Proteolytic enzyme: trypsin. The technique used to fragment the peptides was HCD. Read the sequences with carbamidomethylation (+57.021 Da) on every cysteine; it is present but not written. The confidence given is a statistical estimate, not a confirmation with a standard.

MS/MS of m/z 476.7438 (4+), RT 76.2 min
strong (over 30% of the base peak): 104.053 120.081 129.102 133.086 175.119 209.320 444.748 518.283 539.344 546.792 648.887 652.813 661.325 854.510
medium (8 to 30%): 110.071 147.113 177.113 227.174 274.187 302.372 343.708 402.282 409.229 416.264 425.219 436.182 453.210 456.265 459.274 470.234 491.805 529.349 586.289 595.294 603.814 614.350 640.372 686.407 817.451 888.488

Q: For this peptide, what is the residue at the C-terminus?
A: R = arginine.

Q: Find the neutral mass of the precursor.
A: Evaluating 4 × (m/z − 1.00728) gives 1902.946 Da.

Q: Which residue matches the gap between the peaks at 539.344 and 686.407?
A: The gap is 147.063, which matches phenylalanine (F), residue mass 147.068.

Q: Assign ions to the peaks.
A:
175.119: y1 +R
274.187: y2 +V
402.282: y3 +K
539.344: y4 +H
686.407: y5 +F
343.708: y5 2+
817.451: y6 +M
409.229: y6 2+
888.488: y7 +A
444.748: y7 2+
518.283: y8 2+ +F
546.792: y9 2+ +G
603.814: y10 2+ +N
661.325: y11 2+ +D
470.234: b5
595.294: y10-NH3 2+
652.813: y11-NH3 2+
453.210: b5-NH3
104.053: imm M
110.071: imm H
120.081: imm F

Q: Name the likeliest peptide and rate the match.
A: LGQNGLDNGFAMFHKVR, probability 99%

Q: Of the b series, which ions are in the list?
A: b5.

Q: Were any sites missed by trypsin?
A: 1 found, after K15.

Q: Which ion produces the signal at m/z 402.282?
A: m/z 402.282 is identified as y3, representing the last 3 residues (KVR), charge 1+.

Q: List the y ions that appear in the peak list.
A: y1, y2, y3, y4, y5, y6, y7, y8, y9, y10 and y11.